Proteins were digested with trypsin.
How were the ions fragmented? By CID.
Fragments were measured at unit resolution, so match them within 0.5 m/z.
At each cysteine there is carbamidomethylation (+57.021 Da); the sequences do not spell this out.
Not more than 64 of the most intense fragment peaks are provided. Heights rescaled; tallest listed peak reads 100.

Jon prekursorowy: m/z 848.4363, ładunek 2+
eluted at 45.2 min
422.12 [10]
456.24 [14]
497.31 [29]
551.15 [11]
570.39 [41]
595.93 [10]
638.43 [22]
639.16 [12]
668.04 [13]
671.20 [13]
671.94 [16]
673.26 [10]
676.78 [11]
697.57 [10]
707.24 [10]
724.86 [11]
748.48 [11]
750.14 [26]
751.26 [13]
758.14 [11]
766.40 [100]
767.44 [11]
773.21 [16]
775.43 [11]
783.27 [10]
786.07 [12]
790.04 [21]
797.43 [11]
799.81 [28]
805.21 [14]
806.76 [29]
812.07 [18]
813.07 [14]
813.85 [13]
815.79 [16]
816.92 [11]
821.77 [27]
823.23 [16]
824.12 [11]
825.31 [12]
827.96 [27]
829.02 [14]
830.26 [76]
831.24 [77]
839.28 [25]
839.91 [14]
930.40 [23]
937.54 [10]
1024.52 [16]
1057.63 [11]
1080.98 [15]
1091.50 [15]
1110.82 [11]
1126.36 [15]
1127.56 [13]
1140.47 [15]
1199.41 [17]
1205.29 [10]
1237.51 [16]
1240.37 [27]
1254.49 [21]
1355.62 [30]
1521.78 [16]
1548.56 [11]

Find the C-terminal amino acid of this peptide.
Residue: arginine (R).

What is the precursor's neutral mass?
Applying (m/z − 1.00728) × 2 yields 1694.858 Da.

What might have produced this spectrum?
VQLTNDDGSPVNPAIR, secure, 99%

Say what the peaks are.
y4 at 456.24 | y5 at 570.39 | y7 at 766.40 | y11 at 1140.47 | y12 at 1254.49 | y13 at 1355.62 | b6 at 671.20 | b9 at 930.40 | b11 at 1126.36 | b12 at 1240.37 | b15 at 1521.78 | y7-H2O at 748.48 | y12-NH3 at 1237.51 | b8-H2O at 825.31 | prec-H2O++ at 839.28 | y7 isotope at 767.44

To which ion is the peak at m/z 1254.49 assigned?
The ion observed at m/z 1254.49 is y12. It represents the last 12 residues (NDDGSPVNPAIR), charge 1+.

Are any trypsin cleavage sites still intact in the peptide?
No missed cleavages.